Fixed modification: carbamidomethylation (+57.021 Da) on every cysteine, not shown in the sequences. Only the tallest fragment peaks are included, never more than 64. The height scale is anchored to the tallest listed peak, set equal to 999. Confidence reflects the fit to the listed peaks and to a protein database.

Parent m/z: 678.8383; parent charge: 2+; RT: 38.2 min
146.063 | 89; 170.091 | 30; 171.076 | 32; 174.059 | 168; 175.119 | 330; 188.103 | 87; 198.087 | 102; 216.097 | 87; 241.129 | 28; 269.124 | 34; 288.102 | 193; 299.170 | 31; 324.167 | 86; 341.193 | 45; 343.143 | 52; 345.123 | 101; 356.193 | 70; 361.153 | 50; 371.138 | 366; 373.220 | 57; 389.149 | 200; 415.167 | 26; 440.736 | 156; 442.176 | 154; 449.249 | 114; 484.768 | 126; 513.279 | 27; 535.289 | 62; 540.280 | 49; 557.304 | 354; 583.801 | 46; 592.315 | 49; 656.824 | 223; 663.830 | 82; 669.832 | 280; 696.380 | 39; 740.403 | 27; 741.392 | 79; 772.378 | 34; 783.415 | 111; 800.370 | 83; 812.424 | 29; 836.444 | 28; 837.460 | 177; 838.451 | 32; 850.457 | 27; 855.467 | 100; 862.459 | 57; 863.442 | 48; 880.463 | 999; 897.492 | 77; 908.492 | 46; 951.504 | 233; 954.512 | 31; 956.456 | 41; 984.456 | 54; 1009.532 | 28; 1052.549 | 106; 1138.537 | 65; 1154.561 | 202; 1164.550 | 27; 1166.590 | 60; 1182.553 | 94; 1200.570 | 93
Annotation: 175.119: y1; 373.220: y3; 557.304: y5; 897.492: y8; 449.249: y8 2+; 484.768: y9 2+; 535.289: y10 2+; 592.315: y11 2+; 174.059: b1; 288.102: b2; 389.149: b3; 800.370: b7; 984.456: b9; 1182.553: b11; 356.193: y3-NH3; 540.280: y5-NH3; 696.380: y6-NH3; 783.415: y7-NH3; 880.463: y8-NH3; 440.736: y8-NH3 2+; 951.504: y9-NH3; 1052.549: y10-NH3; 1166.590: y11-NH3; 583.801: y11-NH3 2+; 371.138: b3-H2O; 442.176: b4-H2O; 1164.550: b11-H2O; 146.063: a1; 361.153: a3; 772.378: a7; 956.456: a9; 1154.561: a11; 669.832: precursor-H2O 2+; 188.103: internal NT-CO; 198.087: internal NT-H2O; 216.097: internal NT; 341.193: internal PSR
First choice: [+42.0106]-MNTAPSRPSPTR (prob. 99%)
Modifications: acetylation on the N-terminus | Theoretical neutral mass: 1355.6616 Da | Matched intensity: 77% | Protein: Nuclear receptor coactivator 5 (Ncoa5, Q91W39) | Protein positions: 1-12

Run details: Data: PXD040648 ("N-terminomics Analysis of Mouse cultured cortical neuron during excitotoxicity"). The sample under study is from Mus musculus. Sample details: strain: C57BL/6; material: primary cortical neurons (embryonic, 7 days in vitro); medium: neurobasal medium with B27; extract: N-terminal peptide enrichment (TAILS); fraction: fraction 1. Digestion of the proteins employed trypsin. The peptide ions were fragmented by HCD; the mass spectrometer was LTQ Orbitrap.